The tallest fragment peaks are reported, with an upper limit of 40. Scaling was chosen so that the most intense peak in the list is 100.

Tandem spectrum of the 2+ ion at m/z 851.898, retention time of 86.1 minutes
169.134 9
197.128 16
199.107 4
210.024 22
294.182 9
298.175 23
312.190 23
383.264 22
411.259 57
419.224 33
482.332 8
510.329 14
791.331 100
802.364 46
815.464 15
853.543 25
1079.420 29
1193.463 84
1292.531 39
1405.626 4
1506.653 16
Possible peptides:
- VPTLVNC(+57.02)QPC(+57.02)DGSGAK, 0.99
Molecular formula: C69H115N21O25S2 | Calculated mass: 1701.7814 Da | Source protein: Chaperone protein DnaJ (dnaJ, Q88DU3) | Protein positions: 141-156 | Observed mass: 1701.781 Da
Annotated peaks: 791.331: y8, 1193.463: y11, 411.259: b4, 802.364: y15(2+), 1292.531: y12, 419.224: y5, 1079.420: y10, 312.190: PTL internal, 298.175: b3, 383.264: a4, 197.128: b2, 1506.653: y14, 510.329: b5, 294.182: PTL-H2O internal, 169.134: a2, 482.332: a5, 1405.626: y13, 199.107: PT internal

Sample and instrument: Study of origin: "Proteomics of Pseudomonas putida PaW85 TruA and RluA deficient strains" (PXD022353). The sample is from Pseudomonas putida KT2440. Experimental condition: strain: PaW85 (KT2440 isogenic); material: whole cells; genotype: truA deletion; medium: M9 glucose + casamino acids; time: mid-log phase. The digestion used trypsin. The mass spectrometer was LTQ Orbitrap XL.